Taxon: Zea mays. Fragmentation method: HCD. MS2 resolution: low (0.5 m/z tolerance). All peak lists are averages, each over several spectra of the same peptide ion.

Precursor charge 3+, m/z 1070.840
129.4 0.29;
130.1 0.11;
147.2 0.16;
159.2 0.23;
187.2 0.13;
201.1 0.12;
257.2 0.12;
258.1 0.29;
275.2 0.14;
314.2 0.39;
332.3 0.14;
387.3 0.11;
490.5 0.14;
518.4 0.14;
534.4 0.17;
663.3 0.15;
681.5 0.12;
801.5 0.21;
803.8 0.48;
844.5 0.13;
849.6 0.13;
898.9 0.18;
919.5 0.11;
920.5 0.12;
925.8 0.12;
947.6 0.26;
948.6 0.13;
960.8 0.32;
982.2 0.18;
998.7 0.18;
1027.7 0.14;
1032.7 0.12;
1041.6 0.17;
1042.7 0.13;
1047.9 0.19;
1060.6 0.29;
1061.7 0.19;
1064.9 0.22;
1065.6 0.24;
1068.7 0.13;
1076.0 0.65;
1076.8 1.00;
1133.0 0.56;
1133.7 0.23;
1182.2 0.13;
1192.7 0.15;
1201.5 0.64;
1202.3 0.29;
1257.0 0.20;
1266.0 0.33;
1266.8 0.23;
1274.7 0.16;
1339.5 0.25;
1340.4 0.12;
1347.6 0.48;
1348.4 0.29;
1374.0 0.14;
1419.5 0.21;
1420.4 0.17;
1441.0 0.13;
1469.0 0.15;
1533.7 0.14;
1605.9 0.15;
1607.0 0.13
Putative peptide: MSLWYEHLGMLEDVFQRPESVEC(cam)VQK 99%
PTMs: carbamidomethylation on C23 | Calculated monoisotopic mass: 3209.4984 Da | Explained intensity: 59% | Protein: Phospholipase D alpha 1 (PLD1, Q43270) | Residues: 719-744 | Stretches of unproven order: S2-L3, M10-L11, E12-R17, P18-E19, S20-V21
Assignments:
129.4 0.29 "none";
130.1 0.11 "none";
147.2 0.16 "y1";
159.2 0.23 "immonium W";
187.2 0.13 "none";
201.1 0.12 "b2-H2O";
257.2 0.12 "none";
258.1 0.29 "none";
275.2 0.14 "y2";
314.2 0.39 "b3-H2O";
332.3 0.14 "b3";
387.3 0.11 "none";
490.5 0.14 "none";
518.4 0.14 "b4";
534.4 0.17 "y4";
663.3 0.15 "y5";
681.5 0.12 "b5";
801.5 0.21 "y20 3+";
803.8 0.48 "y13 2+ or b13 2+";
844.5 0.13 "none";
849.6 0.13 "y7";
898.9 0.18 "y22 3+";
919.5 0.11 "a7";
920.5 0.12 "none";
925.8 0.12 "y15 2+";
947.6 0.26 "b7";
948.6 0.13 "b7 isotope";
960.8 0.32 "y23 3+";
982.2 0.18 "none";
998.7 0.18 "none";
1027.7 0.14 "y25 3+";
1032.7 0.12 "a8";
1041.6 0.17 "none";
1042.7 0.13 "none";
1047.9 0.19 "y17 2+";
1060.6 0.29 "b8";
1061.7 0.19 "b8 isotope";
1064.9 0.22 "none";
1065.6 0.24 "none";
1068.7 0.13 "b17 2+";
1076.0 0.65 "y18 2+ or y9";
1076.8 1.00 "none";
1133.0 0.56 "y19 2+";
1133.7 0.23 "none";
1182.2 0.13 "none";
1192.7 0.15 "none";
1201.5 0.64 "y20 2+";
1202.3 0.29 "none";
1257.0 0.20 "none";
1266.0 0.33 "y21 2+";
1266.8 0.23 "none";
1274.7 0.16 "b21 2+";
1339.5 0.25 "b22 2+";
1340.4 0.12 "none";
1347.6 0.48 "y22 2+";
1348.4 0.29 "none";
1374.0 0.14 "none";
1419.5 0.21 "b23 2+";
1420.4 0.17 "none";
1441.0 0.13 "none";
1469.0 0.15 "b24 2+";
1533.7 0.14 "none";
1605.9 0.15 "y13 or b13";
1607.0 0.13 "none"